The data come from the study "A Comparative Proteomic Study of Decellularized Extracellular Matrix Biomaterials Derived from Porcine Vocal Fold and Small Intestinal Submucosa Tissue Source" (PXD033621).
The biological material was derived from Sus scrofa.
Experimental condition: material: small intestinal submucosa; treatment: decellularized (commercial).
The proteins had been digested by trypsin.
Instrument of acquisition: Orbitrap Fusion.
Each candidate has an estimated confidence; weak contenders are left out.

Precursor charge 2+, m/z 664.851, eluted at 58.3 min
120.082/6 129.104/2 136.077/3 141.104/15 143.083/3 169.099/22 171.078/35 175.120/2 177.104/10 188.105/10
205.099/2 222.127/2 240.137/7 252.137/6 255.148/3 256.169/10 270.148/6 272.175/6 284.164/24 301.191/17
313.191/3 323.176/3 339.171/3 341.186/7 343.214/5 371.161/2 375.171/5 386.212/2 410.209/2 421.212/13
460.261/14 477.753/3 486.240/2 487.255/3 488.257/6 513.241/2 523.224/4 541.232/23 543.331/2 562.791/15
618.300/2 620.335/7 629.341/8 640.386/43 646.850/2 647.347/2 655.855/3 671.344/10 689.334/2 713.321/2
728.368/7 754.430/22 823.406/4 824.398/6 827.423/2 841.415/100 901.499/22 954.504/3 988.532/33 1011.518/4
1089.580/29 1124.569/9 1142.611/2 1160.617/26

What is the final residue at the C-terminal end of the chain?
It is arginine (R).

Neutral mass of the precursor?
(m/z − 1.00728) × 2 = 1327.687 Da.

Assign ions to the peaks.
[(640.386, "y6+"), (988.532, "y9+"), (1089.580, "y10+"), (1160.617, "y11+"), (169.099, "b2+"), (754.430, "y7+"), (901.499, "y8+"), (141.104, "a2+"), (629.341, "y12++"), (341.186, "b4+"), (240.137, "b3+"), (620.335, "y12-H2O++"), (272.175, "y2+"), (270.148, "internal PAT"), (120.082, "immonium F"), (252.137, "internal PAT-H2O"), (343.214, "y3+"), (323.176, "b4-H2O+"), (655.855, "precursor-H2O++"), (255.148, "y2-NH3+"), (313.191, "a4+"), (222.127, "b3-H2O+"), (1142.611, "y11-H2O+"), (175.120, "y1+"), (689.334, "b7+"), (543.331, "y5+"), (618.300, "internal PATSFN"), (410.209, "b5-H2O+")]

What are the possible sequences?
APATSFNPSLAPR
Confidence: firm

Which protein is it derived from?
IF rod domain-containing protein (A0A8D1IC22), residues 363 to 375 (not unique: other genes encoding it, 8).

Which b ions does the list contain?
b2, b3, b4 and b7.